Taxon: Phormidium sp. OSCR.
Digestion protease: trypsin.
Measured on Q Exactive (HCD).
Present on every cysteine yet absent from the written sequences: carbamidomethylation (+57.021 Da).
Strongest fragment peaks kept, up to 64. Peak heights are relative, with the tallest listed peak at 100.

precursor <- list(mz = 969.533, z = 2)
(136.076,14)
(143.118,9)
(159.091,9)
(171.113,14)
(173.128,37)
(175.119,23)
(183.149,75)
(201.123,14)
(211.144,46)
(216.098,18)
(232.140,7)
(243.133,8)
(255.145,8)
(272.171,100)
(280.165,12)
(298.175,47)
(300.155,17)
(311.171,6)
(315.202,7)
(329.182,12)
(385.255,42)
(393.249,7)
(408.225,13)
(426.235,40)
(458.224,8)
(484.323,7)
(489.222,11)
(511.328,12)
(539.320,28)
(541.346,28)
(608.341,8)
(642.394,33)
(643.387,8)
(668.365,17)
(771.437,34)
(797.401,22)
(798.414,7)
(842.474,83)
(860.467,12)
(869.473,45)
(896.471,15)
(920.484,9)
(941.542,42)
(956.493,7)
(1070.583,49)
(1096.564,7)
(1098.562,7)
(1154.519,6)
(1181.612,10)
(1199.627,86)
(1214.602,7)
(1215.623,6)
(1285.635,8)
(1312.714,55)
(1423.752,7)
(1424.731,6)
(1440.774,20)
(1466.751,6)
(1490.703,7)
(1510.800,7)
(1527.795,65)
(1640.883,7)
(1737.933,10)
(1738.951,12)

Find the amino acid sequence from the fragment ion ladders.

The precursor is at m/z 969.533, its charge is 2+, and its neutral mass is 1937.051 Da.

y ladder as read from the C-terminus, with water plus a proton (19.018) as the base:
y1 175.119: +156.101 = R
y2 272.171: +97.052 = P
y3 385.255: +113.084 = L/I
y4 484.323: +99.068 = V
y5 541.346: +57.023 = G
y6 642.394: +101.048 = T
y7 771.437: +129.043 = E
y8 842.474: +71.037 = A
y9 941.542: +99.068 = V
y10 1070.583: +129.041 = E
y11 1199.627: +129.044 = E
y12 1312.714: +113.087 = L/I
y13 1440.774: +128.060 = Q
y14 1527.795: +87.021 = S
y15 1640.883: +113.088 = L/I
y16 1737.933: +97.050 = P
From the last y ion to the whole peptide (MH+): 200.13 = possibly L/I + S, or T + V

Reading the b ions from the N-terminus, with a proton (1.007) as the start:
b2 201.123: +200.116 = possibly L/I + S, or T + V
b3 298.175: +97.052 = P

The steps fix {200.116}PLSQLEEVAETGVLPR, where a mass stands for residues that they leave open. L = Leu or Ile.

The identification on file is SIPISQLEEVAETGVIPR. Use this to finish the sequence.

The gap of 200.116 is SI, calculated 200.116.
Total: 1937.047 Da calculated, 1937.051 Da from the precursor.

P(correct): 99%
Peaks accounted for: 143.12 -> internal VA-28, 171.11 -> internal VA, 173.13 -> a2, 175.12 -> y1, 183.15 -> internal IP-28, 201.12 -> b2, 211.14 -> internal IP, 216.10 -> internal SQ, 243.13 -> internal LE, 255.15 -> y2-17, 272.17 -> y2, 280.17 -> b3-18, 298.18 -> b3, 300.16 -> internal EVA, 311.17 -> internal ISQ-18, 329.18 -> internal ISQ, 385.26 -> y3, 393.25 -> b4-18, 426.24 -> internal PISQ, 458.22 -> internal SQLE, 484.32 -> y4, 539.32 -> internal PISQL, 541.35 -> y5, 608.34 -> b6-18, 642.39 -> y6, 668.37 -> internal PISQLE, 771.44 -> y7, 842.47 -> y8, 860.47 -> y16-18^2+, 869.47 -> y16^2+, 941.54 -> y9, 1070.58 -> y10, 1181.61 -> y11-18, 1199.63 -> y11, 1312.71 -> y12, 1423.75 -> y13-17, 1440.77 -> y13, 1527.80 -> y14, 1640.88 -> y15, 1737.93 -> y16, 1738.95 -> y16 iso1